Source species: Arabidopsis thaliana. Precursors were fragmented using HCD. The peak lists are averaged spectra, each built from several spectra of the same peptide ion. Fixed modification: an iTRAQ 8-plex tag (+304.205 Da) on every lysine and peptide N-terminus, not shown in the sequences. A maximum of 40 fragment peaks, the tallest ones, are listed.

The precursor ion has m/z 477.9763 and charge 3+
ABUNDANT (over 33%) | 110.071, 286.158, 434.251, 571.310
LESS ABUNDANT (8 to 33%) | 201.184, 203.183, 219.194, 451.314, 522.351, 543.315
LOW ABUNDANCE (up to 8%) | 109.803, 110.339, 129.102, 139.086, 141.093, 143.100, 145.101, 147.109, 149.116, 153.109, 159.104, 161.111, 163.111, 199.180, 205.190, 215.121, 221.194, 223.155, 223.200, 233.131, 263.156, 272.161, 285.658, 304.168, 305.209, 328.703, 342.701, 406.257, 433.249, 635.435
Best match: EHILLAK
Confidence: almost certain
Close rivals: -
Chemical formula: C52[13C]14H114N16[15N]2O16
Matched intensity: 68%
From protein: Elongation factor Tu, chloroplastic (TUFA, P17745)
Protein's organism: Arabidopsis thaliana
Explained peaks: 110.071 -> imm H; 286.158 -> b2++; 305.209 -> intact tag; 342.701 -> b3++; 406.257 -> a1; 434.251 -> b1; 451.314 -> y1; 522.351 -> y2; 543.315 -> a2; 571.310 -> b2; 635.435 -> y3